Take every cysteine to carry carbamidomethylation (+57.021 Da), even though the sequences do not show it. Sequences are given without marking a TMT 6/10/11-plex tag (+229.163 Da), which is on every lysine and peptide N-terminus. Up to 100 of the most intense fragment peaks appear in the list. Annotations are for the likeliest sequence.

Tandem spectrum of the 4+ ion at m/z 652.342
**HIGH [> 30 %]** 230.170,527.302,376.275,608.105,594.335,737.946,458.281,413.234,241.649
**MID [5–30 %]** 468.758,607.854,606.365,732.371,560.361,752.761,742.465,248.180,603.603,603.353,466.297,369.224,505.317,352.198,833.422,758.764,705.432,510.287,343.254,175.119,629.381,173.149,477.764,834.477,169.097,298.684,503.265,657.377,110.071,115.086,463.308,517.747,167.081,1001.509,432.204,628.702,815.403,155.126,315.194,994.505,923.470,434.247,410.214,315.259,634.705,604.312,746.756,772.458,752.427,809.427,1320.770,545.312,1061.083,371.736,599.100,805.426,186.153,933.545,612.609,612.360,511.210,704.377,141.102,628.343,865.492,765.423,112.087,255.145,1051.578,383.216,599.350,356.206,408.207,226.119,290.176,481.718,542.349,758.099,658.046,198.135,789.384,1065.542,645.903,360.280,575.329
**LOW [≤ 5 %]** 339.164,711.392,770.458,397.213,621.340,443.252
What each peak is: 376.275 (y_1 +K), 505.317 (y_2 +E), 606.365 (y_3 +T), 705.432 (y_4 +V), 834.477 (y_5 +E), 933.545 (y_6 +V), 645.903 (y_7(2+) +K), 737.946 (y_9(2+) +PS), 343.254 (b_1 +L), 458.281 (b_2 +D), 772.458 (y_10-H3PO4(2+)), 527.302 (b_3-H3PO4), 711.392 (b_5-H3PO4), 434.247 (b_6-H3PO4(2+)), 517.747 (b_7-H3PO4(2+)), 315.259 (a_1), 542.349 (internal-PSK), 770.458 (internal-PSKVE), 112.087 (imm R-NH3), 230.170 (whole tag)
Ranked matches: {"LDS[Phospho]PSRS[Phospho]PSKVEVTEK": "45%", "LDSPS[Phospho]RS[Phospho]PSKVEVTEK": "45%"}
Source protein: Phospholipid transfer protein C2CD2L (C2CD2L, O14523) | Protein positions: 462-477 | Taxon: Homo sapiens | Precursor neutral mass: 2605.339 Da

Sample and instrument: The sample originates from Homo sapiens. Sample conditions: strain: HuCCT1; material: biliary tract cancer cells; extract: IMAC phosphopeptide enrichment. Enzyme used for proteolysis: trypsin. The instrument used was Q Exactive.